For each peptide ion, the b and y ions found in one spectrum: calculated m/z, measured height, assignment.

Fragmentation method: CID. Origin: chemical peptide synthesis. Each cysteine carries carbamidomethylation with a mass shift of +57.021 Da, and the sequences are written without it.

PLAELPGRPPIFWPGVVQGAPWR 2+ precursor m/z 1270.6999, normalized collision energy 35
411.224 40 b4
458.251 20 y3
524.308 50 b5
586.310 30 y5
714.368 30 y6
813.437 40 y7
814.951 30 b15^2+
834.483 180 b8
853.962 80 y15^2+
864.485 20 b16^2+
912.505 10 y8
914.019 30 b17^2+
931.536 20 b9
960.523 20 y17^2+
969.526 40 y9
978.049 20 b18^2+
1006.559 20 b19^2+
1009.050 220 y18^2+
1028.589 20 b10
1042.078 20 b20^2+
1065.592 999 y19^2+
1066.579 569 y10
1090.604 20 b21^2+
1130.113 40 y20^2+
1141.673 40 b11
1165.631 70 y21^2+
1222.173 50 y22^2+
1252.659 240 y11
1288.741 30 b12
1399.727 60 y12
1474.821 70 b13
1512.811 20 y13
1571.873 10 b14
1609.864 50 y14
1706.917 639 y15
1727.963 20 b16
1827.032 30 b17
1955.090 40 b18

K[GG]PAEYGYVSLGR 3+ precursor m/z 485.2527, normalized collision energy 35
175.119 20 y1
216.632 20 y4^2+
232.140 130 y2
266.166 170 y5^2+
340.198 30 b2
345.224 180 y3
347.698 110 y6^2+
352.174 10 b5^2+
376.208 30 y7^2+
380.685 70 b6^2+
411.235 30 b3
432.257 999 y4
457.740 100 y8^2+
462.217 450 b7^2+
511.751 999 b8^2+
531.325 400 y5
540.278 50 b4
555.267 180 b9^2+
606.306 649 y11^2+
611.809 340 b10^2+
640.320 20 b11^2+
694.388 60 y6
703.341 40 b5
751.410 20 y7
760.362 80 b6
923.426 110 b7
1022.494 10 b8

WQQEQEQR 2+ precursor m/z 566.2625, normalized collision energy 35
175.119 30 y1
303.178 110 y2
315.145 290 b2
409.194 40 y6^2+
432.220 140 y3
443.204 80 b3
473.223 60 y7^2+
560.279 120 y4
689.321 260 y5
700.305 40 b5
817.380 999 y6
829.348 30 b6
945.438 30 y7
957.406 30 b7

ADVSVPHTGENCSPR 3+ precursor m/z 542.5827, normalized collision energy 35
187.071 60 b2
286.140 90 b3
359.204 10 y3
373.172 30 b4
460.698 10 y8^2+
472.240 90 b5
497.235 10 b10^2+
519.234 20 y4
529.228 20 y9^2+
569.293 70 b6
577.754 949 y10^2+
627.288 360 y11^2+
670.804 999 y12^2+
720.338 579 y13^2+
777.852 50 y14^2+

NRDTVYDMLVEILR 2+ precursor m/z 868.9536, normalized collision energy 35
271.151 50 b2
288.203 20 y2
386.178 110 b3
401.287 190 y3
487.226 40 b4
498.216 10 b8^2+
530.330 80 y4
554.758 30 b9^2+
586.294 50 b5
604.292 40 b10^2+
629.398 90 y5
668.814 30 b11^2+
676.368 10 y11^2+
725.356 40 b12^2+
733.882 360 y12^2+
742.482 80 y6
749.358 120 b6
781.898 20 b13^2+
811.932 50 y13^2+
864.385 180 b7
873.523 999 y7
988.550 180 y8
995.425 90 b8
1108.509 120 b9
1151.613 370 y9
1207.578 120 b10
1250.681 120 y10
1336.620 270 b11
1351.729 250 y11
1449.704 110 b12
1466.756 210 y12
1562.788 140 b13

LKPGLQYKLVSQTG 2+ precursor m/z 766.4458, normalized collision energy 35
242.186 30 b2
392.178 30 y4
396.261 30 b4
491.246 10 y5
568.819 10 y10^2+
604.330 10 y6
614.377 20 b11^2+
637.403 110 b6
645.856 999 y12^2+
678.406 60 b12^2+
709.904 50 y13^2+
728.930 100 b13^2+
732.425 50 y7
800.466 30 b7
895.488 50 y8
928.561 30 b8
1023.547 50 y9
1041.646 120 b9
1136.631 10 y10
1140.714 160 b10
1193.652 10 y11
1227.746 30 b11
1290.705 340 y12

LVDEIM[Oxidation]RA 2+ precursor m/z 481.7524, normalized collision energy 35
213.160 270 b2
246.156 60 y2
253.641 10 y4^2+
328.187 50 b3
375.676 20 y6^2+
393.191 150 y3
425.210 30 y7^2+
437.229 370 b7^2+
457.229 80 b4
506.276 100 y4
570.313 50 b5
635.318 90 y5
717.349 60 b6
750.345 999 y6
849.413 30 y7